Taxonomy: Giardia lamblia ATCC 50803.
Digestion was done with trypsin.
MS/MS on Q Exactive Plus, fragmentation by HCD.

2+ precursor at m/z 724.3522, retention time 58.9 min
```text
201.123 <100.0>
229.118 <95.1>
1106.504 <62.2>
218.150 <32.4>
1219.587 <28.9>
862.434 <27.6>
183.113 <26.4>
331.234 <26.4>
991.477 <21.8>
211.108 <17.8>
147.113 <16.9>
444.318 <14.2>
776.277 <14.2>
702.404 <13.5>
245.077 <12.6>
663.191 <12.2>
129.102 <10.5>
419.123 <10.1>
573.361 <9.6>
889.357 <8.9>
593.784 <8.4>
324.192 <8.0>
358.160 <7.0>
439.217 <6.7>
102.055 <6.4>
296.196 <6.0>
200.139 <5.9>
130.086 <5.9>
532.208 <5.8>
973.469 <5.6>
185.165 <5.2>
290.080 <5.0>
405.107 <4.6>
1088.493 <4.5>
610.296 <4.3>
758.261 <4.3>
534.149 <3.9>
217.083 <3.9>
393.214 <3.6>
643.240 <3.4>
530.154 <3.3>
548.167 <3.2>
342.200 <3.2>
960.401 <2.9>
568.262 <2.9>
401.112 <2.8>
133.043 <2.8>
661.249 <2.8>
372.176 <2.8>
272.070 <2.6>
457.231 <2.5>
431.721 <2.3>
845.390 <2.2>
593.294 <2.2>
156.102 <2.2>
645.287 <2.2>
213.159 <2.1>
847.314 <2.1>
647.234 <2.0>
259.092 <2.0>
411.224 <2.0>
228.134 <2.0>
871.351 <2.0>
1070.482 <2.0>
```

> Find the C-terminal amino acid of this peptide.
K = lysine.

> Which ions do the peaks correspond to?
147.113 is y1, 218.150 is y2, 331.234 is y3, 444.318 is y4, 573.361 is y5, 702.404 is y6, 862.434 is y7, 431.721 is y7++, 991.477 is y8, 1106.504 is y9, 1219.587 is y10, 610.296 is y10++, 229.118 is b2, 342.200 is b3, 457.231 is b4, 129.102 is y1-H2O, 130.086 is y1-NH3, 200.139 is y2-H2O, 973.469 is y8-H2O, 1088.493 is y9-H2O, 211.108 is b2-H2O, 324.192 is b3-H2O, 439.217 is b4-H2O, 568.262 is b5-H2O, 102.055 is a1, 201.123 is a2, 185.165 is internal-VI-CO, 213.159 is internal-VI, 217.083 is internal-DE-CO, 245.077 is internal-DE, 259.092 is internal-EE, 272.070 is internal-EC(+57.02)-H2O, 290.080 is internal-EC(+57.02), 358.160 is internal-IDE, 372.176 is internal-EEI, 401.112 is internal-EC(+57.02)E-H2O, 405.107 is internal-DEC(+57.02), 419.123 is internal-EC(+57.02)E, 532.208 is internal-C(+57.02)EEI, 534.149 is internal-DEC(+57.02)E, 548.167 is internal-EC(+57.02)EE, 133.043 is Imm-C(cam)

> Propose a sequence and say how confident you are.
{"EVIDEC(+57.02)EEIIAK": "confident"}

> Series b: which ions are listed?
b2, b3 and b4.

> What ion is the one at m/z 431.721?
Identity of m/z 431.721: y7++ - the last 7 residues (CEEIIAK), charge 2+.